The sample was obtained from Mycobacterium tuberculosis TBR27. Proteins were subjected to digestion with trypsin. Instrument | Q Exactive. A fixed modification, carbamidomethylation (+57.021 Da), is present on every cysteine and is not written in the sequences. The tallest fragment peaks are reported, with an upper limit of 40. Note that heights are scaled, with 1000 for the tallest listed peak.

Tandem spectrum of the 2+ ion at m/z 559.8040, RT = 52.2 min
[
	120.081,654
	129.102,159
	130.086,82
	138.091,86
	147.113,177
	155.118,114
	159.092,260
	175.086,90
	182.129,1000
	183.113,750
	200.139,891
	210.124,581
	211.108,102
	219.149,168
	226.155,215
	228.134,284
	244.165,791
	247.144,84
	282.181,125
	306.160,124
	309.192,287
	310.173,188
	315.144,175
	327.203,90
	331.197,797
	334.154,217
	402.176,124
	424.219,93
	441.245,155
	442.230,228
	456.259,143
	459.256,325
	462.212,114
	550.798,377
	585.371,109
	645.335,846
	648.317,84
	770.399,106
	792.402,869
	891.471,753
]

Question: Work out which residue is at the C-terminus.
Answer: Lysine, K.

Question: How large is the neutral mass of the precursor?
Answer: 1117.593 Da, which is the difference m/z − 1.00728 multiplied by 2.

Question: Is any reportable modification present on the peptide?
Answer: None.

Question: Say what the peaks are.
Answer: [(147.113, "y1 +K"), (244.165, "y2 +P"), (331.197, "y3 +S"), (459.256, "y4 +Q"), (645.335, "y5 +W"), (792.402, "y6 +F"), (891.471, "y7 +V"), (228.134, "b2 +QV"), (327.203, "b3 +V"), (129.102, "y1-H2O"), (130.086, "y1-NH3"), (226.155, "y2-H2O"), (441.245, "y4-H2O"), (442.230, "y4-NH3"), (210.124, "b2-H2O"), (211.108, "b2-NH3"), (309.192, "b3-H2O"), (310.173, "b3-NH3"), (456.259, "b4-H2O"), (770.399, "b6-H2O"), (200.139, "a2"), (550.798, "precursor-H2O 2+"), (219.149, "VF-CO internal"), (247.144, "VF internal"), (306.160, "FW-CO internal"), (315.144, "WQ internal"), (334.154, "FW internal"), (402.176, "WQS internal"), (462.212, "FWQ internal"), (120.081, "imm F"), (159.092, "imm W")]

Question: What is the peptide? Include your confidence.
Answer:
1) QVVFWQSPK: confident

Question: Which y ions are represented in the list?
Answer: y1, y2, y3, y4, y5, y6 and y7.

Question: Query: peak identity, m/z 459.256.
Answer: m/z 459.256: y4, the last 4 residues (QSPK), charge 1+.

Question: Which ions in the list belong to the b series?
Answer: b2 and b3.